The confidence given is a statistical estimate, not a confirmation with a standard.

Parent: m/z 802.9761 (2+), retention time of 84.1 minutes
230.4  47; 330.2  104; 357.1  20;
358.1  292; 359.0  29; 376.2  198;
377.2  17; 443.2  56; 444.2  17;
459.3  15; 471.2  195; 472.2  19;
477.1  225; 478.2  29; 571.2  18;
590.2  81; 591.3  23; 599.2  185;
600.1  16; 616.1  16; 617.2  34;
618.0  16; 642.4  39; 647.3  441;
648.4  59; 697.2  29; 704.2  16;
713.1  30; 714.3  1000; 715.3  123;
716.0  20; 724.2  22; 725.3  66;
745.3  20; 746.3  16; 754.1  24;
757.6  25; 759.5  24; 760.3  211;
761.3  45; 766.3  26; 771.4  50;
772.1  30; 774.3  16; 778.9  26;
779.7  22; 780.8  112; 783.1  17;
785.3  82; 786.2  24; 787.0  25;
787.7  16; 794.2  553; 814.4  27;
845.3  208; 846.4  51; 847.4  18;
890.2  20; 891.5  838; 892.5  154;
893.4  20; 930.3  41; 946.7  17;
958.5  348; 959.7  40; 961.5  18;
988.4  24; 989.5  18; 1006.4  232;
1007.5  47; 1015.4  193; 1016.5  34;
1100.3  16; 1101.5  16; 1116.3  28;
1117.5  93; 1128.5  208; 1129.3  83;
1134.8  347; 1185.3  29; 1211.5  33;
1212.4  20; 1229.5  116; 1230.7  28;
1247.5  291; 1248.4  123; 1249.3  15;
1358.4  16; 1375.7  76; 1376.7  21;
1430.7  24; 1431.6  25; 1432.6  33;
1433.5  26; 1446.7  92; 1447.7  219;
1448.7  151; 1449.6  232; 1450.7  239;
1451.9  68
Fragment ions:
a1	330.2
b1	358.1
y1	376.2
y1 isotope	377.2
a2	443.2
b2	471.2
b2 isotope	472.2
y2	477.1
y2 isotope	478.2
y3	590.2
y3 isotope	591.3
b3	599.2
b3 isotope	600.1
y4	647.3
y4 isotope	648.4
b4-NH3	697.2
b4	714.3
b4 isotope	715.3
y5	760.3
y5 isotope	761.3
prec-H2O 2+	794.2
b5	845.3
b5 isotope	846.4
y6	891.5
y6 isotope	892.5
b6	958.5
y7-H2O	988.4
y7	1006.4
y7 isotope	1007.5
b7	1015.4
b7 isotope	1016.5
y8-NH3	1117.5
b8	1128.5
b8 isotope	1129.3
y8	1134.8
b9-H2O	1211.5
b9	1229.5
b9 isotope	1230.7
y9	1247.5
y9 isotope	1248.4
Proposed peptide: (tmt)-QIQDMLGLTK(tmt)
Reliability: high
Modifications: a TMT 6/10/11-plex tag on the N-terminus and a TMT 6/10/11-plex tag on K10 | Theoretical neutral mass: 1603.9373 Da | Precursor error: +0.2 ppm | Intensity explained: 74% | Backbone bonds with an ion: 9 of 9 | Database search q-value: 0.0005 | Taxon: Homo sapiens

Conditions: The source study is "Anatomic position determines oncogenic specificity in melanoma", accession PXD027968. Source organism: Homo sapiens. Sample conditions: strain: WM3918; material: melanoma cells; genotype: CRKL overexpression; extract: anti-V5 immunoprecipitation; multiplexed groups: V5-tagged CRKL bait (6 replicates) and untagged CRKL control (5 replicates). The enzyme used for digestion was trypsin. Instrument and fragmentation method: Orbitrap Fusion Lumos, CID. Low-resolution MS/MS; allow 0.5 m/z on fragment masses.